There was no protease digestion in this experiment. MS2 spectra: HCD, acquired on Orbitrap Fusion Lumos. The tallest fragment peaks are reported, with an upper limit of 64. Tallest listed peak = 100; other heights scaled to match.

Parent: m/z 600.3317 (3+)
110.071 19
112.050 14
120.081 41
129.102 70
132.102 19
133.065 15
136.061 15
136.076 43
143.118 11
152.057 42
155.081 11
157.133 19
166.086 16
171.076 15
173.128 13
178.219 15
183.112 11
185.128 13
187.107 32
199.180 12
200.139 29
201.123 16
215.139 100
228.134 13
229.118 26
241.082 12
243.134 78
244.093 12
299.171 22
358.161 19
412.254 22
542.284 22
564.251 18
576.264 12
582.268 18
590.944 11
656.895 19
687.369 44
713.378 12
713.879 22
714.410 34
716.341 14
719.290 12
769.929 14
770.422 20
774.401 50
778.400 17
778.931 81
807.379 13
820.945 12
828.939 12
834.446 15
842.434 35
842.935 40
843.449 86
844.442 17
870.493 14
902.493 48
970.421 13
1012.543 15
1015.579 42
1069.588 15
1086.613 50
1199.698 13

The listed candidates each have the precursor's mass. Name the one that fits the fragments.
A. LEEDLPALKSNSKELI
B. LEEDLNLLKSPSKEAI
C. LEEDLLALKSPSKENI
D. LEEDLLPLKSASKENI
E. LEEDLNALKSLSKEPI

It's C: LEEDLLALKSPSKENI. Per candidate, the matched b and y ions number 9 for A, 8 for B, 14 for C, 10 for D and 8 for E.

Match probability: 99%
Annotated peaks: {"215.139": "a2+", "843.449": "y15++", "778.931": "y14++", "243.134": "b2+", "774.401": "y7+", "1086.613": "y10+", "902.493": "y8+", "687.369": "y6+", "1015.579": "y9+", "714.410": "y13++", "229.118": "y2-NH3+", "770.422": "y14-NH3++", "656.895": "y12++", "157.133": "internal LA-CO", "358.161": "y3-NH3+", "132.102": "y1+", "834.446": "b15++", "1069.588": "y10-NH3+", "769.929": "y14-H2O++", "1199.698": "y11+", "185.128": "internal LA", "228.134": "y2-H2O+", "713.378": "b6+", "244.093": "internal EN"}